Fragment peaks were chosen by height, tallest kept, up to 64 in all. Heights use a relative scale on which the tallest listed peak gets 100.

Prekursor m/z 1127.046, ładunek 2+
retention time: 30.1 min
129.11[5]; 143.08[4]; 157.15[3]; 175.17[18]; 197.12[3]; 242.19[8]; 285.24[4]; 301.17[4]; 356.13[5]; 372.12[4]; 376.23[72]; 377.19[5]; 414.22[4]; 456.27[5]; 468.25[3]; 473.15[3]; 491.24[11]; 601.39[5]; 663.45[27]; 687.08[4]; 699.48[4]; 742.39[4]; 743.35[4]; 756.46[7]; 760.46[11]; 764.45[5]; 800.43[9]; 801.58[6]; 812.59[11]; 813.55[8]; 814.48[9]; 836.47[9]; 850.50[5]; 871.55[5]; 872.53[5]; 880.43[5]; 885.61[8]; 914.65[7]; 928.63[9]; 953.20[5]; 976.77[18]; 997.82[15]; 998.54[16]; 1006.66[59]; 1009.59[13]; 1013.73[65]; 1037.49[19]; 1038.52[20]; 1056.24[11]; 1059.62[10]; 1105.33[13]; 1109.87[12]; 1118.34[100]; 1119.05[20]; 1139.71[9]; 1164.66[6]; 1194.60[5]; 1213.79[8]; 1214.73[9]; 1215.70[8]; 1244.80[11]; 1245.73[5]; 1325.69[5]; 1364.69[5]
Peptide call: AAVPSGASTGEHEAVELRDGGSR
Estimated probability: 99%
Calculated monoisotopic mass: 2252.0782 Da | Intensity explained: 50% | Source protein: Enolase (eno, A0R3B8) | Position in protein: 35-57
Peak identities:
- 175.17: y1
- 376.23: y4
- 491.24: y5
- 760.46: y7
- 1059.62: y10
- 1325.69: y12
- 663.45: y12++
- 756.46: y14++
- 850.50: y16++
- 914.65: y18++
- 1006.66: y20++
- 1056.24: y21++
- 143.08: b2
- 242.19: b3
- 928.63: b11
- 1194.60: b13
- 1364.69: b15
- 157.15: y1-H2O
- 301.17: y3-H2O
- 473.15: y5-H2O
- 871.55: y8-H2O
- 872.53: y8-NH3
- 1118.34: precursor-H2O++
- 377.19: y4 13C

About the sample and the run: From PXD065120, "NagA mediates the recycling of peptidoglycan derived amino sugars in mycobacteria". The sample originates from Mycolicibacterium smegmatis. Protease used: trypsin. Data were collected on Orbitrap Fusion. MS2 resolution: low (0.5 m/z tolerance).